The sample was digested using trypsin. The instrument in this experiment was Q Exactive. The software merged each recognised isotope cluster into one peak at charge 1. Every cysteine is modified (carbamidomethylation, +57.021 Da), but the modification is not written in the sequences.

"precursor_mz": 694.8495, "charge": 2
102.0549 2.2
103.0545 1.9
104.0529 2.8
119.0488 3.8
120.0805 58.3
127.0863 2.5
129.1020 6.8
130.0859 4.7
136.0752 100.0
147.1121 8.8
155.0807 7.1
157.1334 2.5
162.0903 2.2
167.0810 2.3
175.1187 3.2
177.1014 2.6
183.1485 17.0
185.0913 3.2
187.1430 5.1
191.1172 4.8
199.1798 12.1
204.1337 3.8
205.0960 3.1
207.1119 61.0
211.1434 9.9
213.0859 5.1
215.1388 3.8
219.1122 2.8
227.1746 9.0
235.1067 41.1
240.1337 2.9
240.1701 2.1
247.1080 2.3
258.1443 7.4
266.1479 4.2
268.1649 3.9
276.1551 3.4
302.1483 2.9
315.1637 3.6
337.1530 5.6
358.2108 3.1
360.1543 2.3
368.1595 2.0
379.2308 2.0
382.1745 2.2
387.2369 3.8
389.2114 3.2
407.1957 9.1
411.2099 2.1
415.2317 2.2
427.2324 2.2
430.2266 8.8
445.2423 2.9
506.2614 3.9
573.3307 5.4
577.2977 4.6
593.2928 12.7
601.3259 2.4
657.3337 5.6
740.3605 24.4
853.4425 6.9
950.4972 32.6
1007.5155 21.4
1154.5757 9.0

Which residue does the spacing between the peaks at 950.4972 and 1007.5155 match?
The residue matching the gap of 57.0183 is glycine (G), residue mass 57.0215.

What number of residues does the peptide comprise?
Length: 12 residues.

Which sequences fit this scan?
YAFGPLFSVMEK
Conf.: confident, 99%

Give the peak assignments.
102.0549 [imm. E]; 104.0529 [imm. M]; 120.0805 [imm. F]; 127.0863 [internal-GP-CO]; 129.1020 [y(1)-H2O+]; 130.0859 [y(1)-NH3+]; 136.0752 [imm. Y]; 147.1121 [y(1)+]; 155.0807 [internal-GP]; 177.1014 [internal-FG-CO]; 183.1485 [internal-PL-CO]; 191.1172 [internal-AF-CO]; 205.0960 [internal-FG]; 207.1119 [a(2)+]; 211.1434 [internal-PL]; 219.1122 [internal-AF]; 235.1067 [b(2)+]; 258.1443 [y(2)-H2O+]; 268.1649 [internal-GPL]; 276.1551 [y(2)+]; 302.1483 [internal-FGP]; 358.2108 [internal-PLF]; 360.1543 [internal-VME]; 382.1745 [b(3)+]; 407.1957 [y(3)+]; 415.2317 [internal-FGPL]; 445.2423 [internal-PLFS]; 506.2614 [y(4)+]; 593.2928 [y(5)+]; 740.3605 [y(6)+]; 853.4425 [y(7)+]; 950.4972 [y(8)+]; 1007.5155 [y(9)+]; 1154.5757 [y(10)+]

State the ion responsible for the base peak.
You are looking at imm. Y at m/z 136.0752, which corresponds to the immonium ion of tyrosine.